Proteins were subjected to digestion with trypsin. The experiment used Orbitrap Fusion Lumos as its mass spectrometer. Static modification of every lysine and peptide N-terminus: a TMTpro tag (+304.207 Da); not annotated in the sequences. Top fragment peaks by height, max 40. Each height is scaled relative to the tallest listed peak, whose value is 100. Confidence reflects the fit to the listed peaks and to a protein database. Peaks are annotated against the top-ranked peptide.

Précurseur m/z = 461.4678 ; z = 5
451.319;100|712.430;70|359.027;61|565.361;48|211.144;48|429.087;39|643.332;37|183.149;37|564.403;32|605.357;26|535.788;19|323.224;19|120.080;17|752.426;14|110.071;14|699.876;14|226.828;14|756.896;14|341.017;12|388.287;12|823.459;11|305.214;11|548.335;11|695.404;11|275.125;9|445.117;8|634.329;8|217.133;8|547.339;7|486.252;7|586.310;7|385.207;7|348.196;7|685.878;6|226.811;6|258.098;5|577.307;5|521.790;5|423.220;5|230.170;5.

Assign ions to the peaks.
* 451.319 = y1 +K
* 564.403 = y2 +I
* 486.252 = b5++
* 535.788 = b6++ +V
* 586.310 = b7++ +T
* 643.332 = b8++ +N
* 699.876 = b9++ +L
* 756.896 = b10++ +N
* 577.307 = b7-H2O++
* 634.329 = b8-H2O++
* 110.071 = Imm-H
* 305.214 = whole tag

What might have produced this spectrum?
* HHQTYVTNLNNLIK: near certain, 99%